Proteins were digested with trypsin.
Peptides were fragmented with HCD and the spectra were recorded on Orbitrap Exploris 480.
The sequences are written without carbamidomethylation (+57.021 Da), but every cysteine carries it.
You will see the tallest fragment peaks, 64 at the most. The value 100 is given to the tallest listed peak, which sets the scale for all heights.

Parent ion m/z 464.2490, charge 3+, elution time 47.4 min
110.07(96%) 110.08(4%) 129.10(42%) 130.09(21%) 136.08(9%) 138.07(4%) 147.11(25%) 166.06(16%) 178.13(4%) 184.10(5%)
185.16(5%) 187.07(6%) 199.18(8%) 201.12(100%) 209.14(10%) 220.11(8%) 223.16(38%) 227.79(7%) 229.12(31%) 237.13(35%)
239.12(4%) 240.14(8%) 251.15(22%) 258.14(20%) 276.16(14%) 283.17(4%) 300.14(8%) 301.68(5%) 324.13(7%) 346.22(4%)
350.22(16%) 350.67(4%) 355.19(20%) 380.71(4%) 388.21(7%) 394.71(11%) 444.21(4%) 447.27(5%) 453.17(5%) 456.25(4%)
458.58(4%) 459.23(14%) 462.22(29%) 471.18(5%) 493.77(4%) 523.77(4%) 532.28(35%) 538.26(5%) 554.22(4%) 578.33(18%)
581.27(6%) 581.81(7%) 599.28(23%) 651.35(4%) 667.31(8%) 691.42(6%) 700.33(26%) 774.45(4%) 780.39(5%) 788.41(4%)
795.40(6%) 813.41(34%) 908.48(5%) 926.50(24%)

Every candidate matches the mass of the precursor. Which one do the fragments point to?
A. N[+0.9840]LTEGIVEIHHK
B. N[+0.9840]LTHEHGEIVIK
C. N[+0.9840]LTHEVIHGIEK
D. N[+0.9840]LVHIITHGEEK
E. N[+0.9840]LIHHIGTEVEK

Select D (N[+0.9840]LVHIITHGEEK). b and y ions matched: 3 for A, 3 for B, 4 for C, 15 for D and 6 for E.

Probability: 0.98
Peak annotations: a2 (201.12) | immonium H (110.07) | y1-18 (129.10) | HI-28 internal (223.16) | VH internal (237.13) | y9^2 (532.28) | y7 (813.41) | b2 (229.12) | y4 (462.22) | y6 (700.33) | y1 (147.11) | y8 (926.50) | y5 (599.28) | HI internal (251.15) | y1-17 (130.09) | y2-18 (258.14) | y9^3 (355.19) | b5 (578.33) | LVH internal (350.22) | y2 (276.16) | VH-28 internal (209.14) | y5^2 (300.14) | y10^3 (388.21) | y10^2 (581.81) | HGE internal (324.13) | b6 (691.42) | y7-18 (795.40) | GE internal (187.07) | y5-18 (581.27) | HGEE internal (453.17) | y8-18 (908.48) | b7-18 (774.45) | TH internal (239.12) | b9^2 (493.77) | y4-18 (444.21) | b8-18^2 (456.25) | y6^2 (350.67) | p-17^3 (458.58) | y9-17^2 (523.77)